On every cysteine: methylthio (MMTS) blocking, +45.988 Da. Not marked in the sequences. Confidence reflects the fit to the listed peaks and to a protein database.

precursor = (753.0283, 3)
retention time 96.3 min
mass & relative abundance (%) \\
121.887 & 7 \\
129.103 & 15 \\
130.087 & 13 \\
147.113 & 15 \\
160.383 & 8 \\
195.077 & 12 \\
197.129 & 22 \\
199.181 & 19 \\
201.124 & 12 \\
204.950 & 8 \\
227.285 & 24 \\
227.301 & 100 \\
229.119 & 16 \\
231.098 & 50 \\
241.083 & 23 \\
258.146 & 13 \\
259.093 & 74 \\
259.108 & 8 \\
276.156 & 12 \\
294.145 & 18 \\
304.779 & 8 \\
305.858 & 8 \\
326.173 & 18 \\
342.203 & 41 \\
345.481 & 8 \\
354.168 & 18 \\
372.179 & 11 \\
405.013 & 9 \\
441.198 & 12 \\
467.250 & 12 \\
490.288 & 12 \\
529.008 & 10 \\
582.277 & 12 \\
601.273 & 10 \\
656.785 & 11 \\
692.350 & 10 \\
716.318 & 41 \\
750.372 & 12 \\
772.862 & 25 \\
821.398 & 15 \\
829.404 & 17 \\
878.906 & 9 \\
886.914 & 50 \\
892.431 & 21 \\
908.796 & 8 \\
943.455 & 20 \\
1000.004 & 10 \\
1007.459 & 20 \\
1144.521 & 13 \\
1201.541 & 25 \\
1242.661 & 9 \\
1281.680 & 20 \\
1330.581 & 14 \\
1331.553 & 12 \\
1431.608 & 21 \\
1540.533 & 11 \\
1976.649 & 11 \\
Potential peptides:
  EEIIDLLTEGHDAESDTLEK (confident, 99%)
Mods: none
Elemental formula: C95H153N23O40
Matched intensity: 61%
Cleavages seen: 16 of 19
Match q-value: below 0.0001
Measured neutral mass: 2256.063 Da
Residues the ladder does not order: S15-D16, T17-L18
Assignments: y1-H2O (129.103), y1-NH3 (130.087), y1 (147.113), ID-CO internal (201.124), ID internal (229.119), a2 (231.098), b2-H2O (241.083), y2-H2O (258.146), b2 (259.093), y2 (276.156), IID internal (342.203), b3-H2O (354.168), b3 (372.179), b4-H2O (467.250), y4 (490.288), b5-H2O (582.277), y11^2 (601.273), y12-H2O^2 (656.785), y6 (692.350), y13^2 (716.318), y14^2 (772.862), y7 (821.398), y15^2 (829.404), y16^2 (886.914), y8 (892.431), y17^2 (943.455), y18^2 (1000.004), y9 (1007.459), y10 (1144.521), y11 (1201.541), y12 (1330.581)

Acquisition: The sample was prepared from Arabidopsis thaliana. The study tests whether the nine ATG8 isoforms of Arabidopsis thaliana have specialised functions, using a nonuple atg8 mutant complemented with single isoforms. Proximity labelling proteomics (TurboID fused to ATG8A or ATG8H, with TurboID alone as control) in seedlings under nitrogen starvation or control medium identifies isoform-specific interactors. Sample conditions: strain: Col-0; material: seedlings, 7-day-old; extract: streptavidin pull-down of biotinylated proteins, on-bead trypsin digest. The proteins had been digested by trypsin. Instrument used: Orbitrap Exploris 480. Fragmentation used: HCD.